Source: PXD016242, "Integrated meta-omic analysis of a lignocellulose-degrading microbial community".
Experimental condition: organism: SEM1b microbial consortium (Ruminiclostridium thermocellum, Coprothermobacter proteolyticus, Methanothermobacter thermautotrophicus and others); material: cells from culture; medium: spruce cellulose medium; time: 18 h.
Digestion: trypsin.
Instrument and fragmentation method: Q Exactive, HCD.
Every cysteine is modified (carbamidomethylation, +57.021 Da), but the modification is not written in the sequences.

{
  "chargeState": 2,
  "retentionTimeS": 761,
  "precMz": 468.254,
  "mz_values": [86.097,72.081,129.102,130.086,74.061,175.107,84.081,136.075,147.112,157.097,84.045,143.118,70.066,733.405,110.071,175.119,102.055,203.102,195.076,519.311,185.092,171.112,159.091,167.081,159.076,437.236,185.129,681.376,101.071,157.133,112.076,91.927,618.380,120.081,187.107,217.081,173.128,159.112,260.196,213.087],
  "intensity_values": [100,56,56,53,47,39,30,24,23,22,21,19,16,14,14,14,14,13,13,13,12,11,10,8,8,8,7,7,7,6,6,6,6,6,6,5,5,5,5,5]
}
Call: TTDVTGTIK 99%
Modifications: none; Molecular formula: C39H70N10O16; Calculated monoisotopic mass: 934.4971 Da; Share of listed intensity explained: 65%; Bonds covered: 5 of 8; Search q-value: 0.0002; Protein: Elongation factor Tu (tuf, B5Y989); Position in protein: 346-354; Species: Coprothermobacter proteolyticus; Measured neutral mass: 934.493 Da; Order taken from the database: T5-T7
What each peak is: 72.081 (immonium V); 74.061 (a1+); 84.081 (immonium K-NH3); 86.097 (immonium L/I); 129.102 (y1-H2O+); 130.086 (y1-NH3+); 147.112 (y1+); 159.076 (internal TG); 175.107 (a2+); 185.092 (b2-H2O+); 203.102 (b2+); 217.081 (internal TD); 260.196 (y2+); 519.311 (y5+); 618.380 (y6+); 733.405 (y7+)